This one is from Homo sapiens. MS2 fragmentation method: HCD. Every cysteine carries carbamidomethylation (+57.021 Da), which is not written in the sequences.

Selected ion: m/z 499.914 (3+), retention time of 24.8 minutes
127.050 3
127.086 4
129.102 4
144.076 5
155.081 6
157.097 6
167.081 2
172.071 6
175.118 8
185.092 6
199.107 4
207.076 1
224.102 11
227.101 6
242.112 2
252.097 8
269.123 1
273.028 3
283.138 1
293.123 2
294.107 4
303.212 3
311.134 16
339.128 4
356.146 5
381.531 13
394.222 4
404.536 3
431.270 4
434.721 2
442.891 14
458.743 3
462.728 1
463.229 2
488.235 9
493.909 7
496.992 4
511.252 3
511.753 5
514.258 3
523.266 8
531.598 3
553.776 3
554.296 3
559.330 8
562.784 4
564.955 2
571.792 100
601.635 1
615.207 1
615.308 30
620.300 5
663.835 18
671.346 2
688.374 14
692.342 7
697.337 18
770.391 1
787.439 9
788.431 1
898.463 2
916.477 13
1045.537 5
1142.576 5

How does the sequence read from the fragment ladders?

For precursor m/z 499.914 and charge 3+: neutral mass 1496.720 Da.

y-ion ladder, read starting at the C-terminus, from H2O plus a proton (19.018):
y1 175.118: +156.100 = R
y2 303.212: +128.094 = K
y3 431.270: +128.058 = Q
y4 559.330: +128.060 = Q
y5 688.374: +129.044 = E
y6 787.439: +99.065 = V
y7 916.477: +129.038 = E
y9 1142.576: +226.099 = perhaps E + P (order unknown)
MH+ exceeds the last y ion by 355.15, corresponding to a stretch that the mass alone does not identify

The b-ion series, read from the N-terminus, with a start of 1.007 (one proton):
b2 172.071: +171.064 = perhaps G + N (order unknown)
b3 269.123: +97.052 = P

The complement of y 1142.576 lies 87.04 from b 269.123: S

What the steps support is <171.064>PS<226.099>EVEQQKR; they leave the rest open.

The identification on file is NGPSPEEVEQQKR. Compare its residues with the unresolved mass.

171.064 = NG (calculated 171.064)
226.099 = PE (calculated 226.095)
Peptide mass: 1496.722 Da (calculated).

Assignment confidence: 99%
Assigned peaks: y1 (175.118), y2 (303.212), y3 (431.270), y4 (559.330), y5 (688.374), y6 (787.439), y6²⁺ (394.222), y7 (916.477), y7²⁺ (458.743), y8²⁺ (523.266), y9 (1142.576), y9²⁺ (571.792), y10²⁺ (615.308), y11²⁺ (663.835), y11³⁺ (442.891), y12²⁺ (692.342), b2 (172.071), b3 (269.123), y5-NH3 (671.346), y7-H2O (898.463), y8-H2O²⁺ (514.258), y9-H2O²⁺ (562.784), b3-NH3 (252.097), b4-NH3 (339.128), a2 (144.076), precursor-H2O³⁺ (493.909), internal-GP-CO (127.086), internal-GP (155.081), internal-PS-CO (157.097), internal-PS-H2O (167.081), internal-PS (185.092), internal-PE-CO (199.107), internal-GPS-H2O (224.102), internal-PE (227.101), internal-GPS (242.112), internal-PEE (356.146)